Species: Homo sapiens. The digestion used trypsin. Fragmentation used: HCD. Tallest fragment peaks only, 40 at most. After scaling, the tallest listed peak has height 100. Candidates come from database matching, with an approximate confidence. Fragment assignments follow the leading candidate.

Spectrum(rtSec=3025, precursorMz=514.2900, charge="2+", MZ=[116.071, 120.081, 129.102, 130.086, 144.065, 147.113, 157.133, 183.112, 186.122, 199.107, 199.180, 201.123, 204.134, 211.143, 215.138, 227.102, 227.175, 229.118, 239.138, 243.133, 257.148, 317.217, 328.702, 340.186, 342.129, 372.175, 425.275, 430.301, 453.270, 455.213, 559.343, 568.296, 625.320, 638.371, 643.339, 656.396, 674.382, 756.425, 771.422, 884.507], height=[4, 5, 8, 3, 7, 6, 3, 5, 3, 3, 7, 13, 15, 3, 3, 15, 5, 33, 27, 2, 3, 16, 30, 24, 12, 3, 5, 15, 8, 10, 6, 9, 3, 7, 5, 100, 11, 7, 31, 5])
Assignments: 147.113 is y1 +K; 204.134 is y2 +G; 317.217 is y3 +L; 430.301 is y4 +L; 559.343 is y5 +E; 656.396 is y6 +P; 328.702 is y6^2; 771.422 is y7 +D; 884.507 is y8 +I; 144.065 is b1 +(+42.01)-T; 257.148 is b2 +I; 372.175 is b3 +D; 129.102 is y1-H2O; 130.086 is y1-NH3; 186.122 is y2-H2O; 239.138 is b2-H2O; 116.071 is a1; 199.107 is int. PE-CO; 199.180 is int. LL-CO; 201.123 is int. ID-CO; 215.138 is int. EL-CO; 227.102 is int. PE; 227.175 is int. LL; 229.118 is int. ID; 243.133 is int. EL; 340.186 is int. PEL; 342.129 is int. DPE; 453.270 is int. PELL; 455.213 is int. IDPE
Proposed sequence: (+42.01)-TIDPELLGK
How sure: very likely
Molecular formula: C46H78N10O16
Monoisotopic mass: 1026.5597 Da
Precursor error: +5.6 ppm
Explained intensity: 87%